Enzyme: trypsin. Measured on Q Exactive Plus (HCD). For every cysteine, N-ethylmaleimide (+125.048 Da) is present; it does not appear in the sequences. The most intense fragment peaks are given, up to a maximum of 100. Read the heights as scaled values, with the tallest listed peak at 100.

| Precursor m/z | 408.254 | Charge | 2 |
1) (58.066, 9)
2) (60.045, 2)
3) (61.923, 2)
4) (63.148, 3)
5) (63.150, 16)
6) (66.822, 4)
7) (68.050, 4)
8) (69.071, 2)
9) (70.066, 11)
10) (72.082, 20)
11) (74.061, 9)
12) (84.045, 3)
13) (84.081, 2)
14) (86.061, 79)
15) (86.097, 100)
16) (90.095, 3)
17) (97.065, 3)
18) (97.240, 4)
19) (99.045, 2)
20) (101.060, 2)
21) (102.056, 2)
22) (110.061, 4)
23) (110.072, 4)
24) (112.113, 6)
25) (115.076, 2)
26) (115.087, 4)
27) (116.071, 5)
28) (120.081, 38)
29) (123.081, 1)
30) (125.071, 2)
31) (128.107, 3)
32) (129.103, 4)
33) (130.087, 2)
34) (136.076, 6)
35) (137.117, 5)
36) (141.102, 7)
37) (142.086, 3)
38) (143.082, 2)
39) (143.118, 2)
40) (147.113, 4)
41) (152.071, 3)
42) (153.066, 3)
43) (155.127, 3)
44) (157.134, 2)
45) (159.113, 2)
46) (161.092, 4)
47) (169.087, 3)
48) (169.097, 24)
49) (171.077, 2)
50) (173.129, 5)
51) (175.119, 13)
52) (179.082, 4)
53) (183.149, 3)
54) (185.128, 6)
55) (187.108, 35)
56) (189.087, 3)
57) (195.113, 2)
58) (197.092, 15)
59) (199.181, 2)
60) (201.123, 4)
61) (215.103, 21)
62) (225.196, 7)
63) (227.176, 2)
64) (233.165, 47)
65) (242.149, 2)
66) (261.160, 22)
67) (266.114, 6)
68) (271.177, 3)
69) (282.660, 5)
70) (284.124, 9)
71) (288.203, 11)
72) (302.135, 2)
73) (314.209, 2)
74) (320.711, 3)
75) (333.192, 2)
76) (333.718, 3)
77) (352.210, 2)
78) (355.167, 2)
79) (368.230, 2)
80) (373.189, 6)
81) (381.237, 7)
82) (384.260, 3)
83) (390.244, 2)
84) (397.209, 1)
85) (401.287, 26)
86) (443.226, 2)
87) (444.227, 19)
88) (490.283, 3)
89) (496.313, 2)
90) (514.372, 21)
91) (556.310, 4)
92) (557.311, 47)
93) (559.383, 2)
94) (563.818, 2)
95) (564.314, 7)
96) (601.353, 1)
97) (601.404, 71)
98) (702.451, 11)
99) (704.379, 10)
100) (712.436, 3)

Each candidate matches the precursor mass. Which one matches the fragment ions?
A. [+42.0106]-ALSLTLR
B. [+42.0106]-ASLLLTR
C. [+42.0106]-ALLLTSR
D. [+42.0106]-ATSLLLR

(D)
A count of matched b and y ions gives 3 for A, 2 for B, 2 for C and 8 for D.

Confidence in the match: good
Assignments:
imm S: 60.045
imm T: 74.061
a1+: 86.061
imm L/I: 86.097
int TS-CO: 161.092
int TS-H2O: 171.077
int SL-CO: 173.129
y1+: 175.119
a2+: 187.108
int TS: 189.087
b2-H2O+: 197.092
int LL-CO: 199.181
int SL: 201.123
b2+: 215.103
int LL: 227.176
y2-NH3+: 271.177
b3-H2O+: 284.124
y2+: 288.203
b3+: 302.135
int SLL: 314.209
y3-NH3+: 384.260
b4-H2O+: 397.209
y3+: 401.287
y4+: 514.372
y5+: 601.404
y6+: 702.451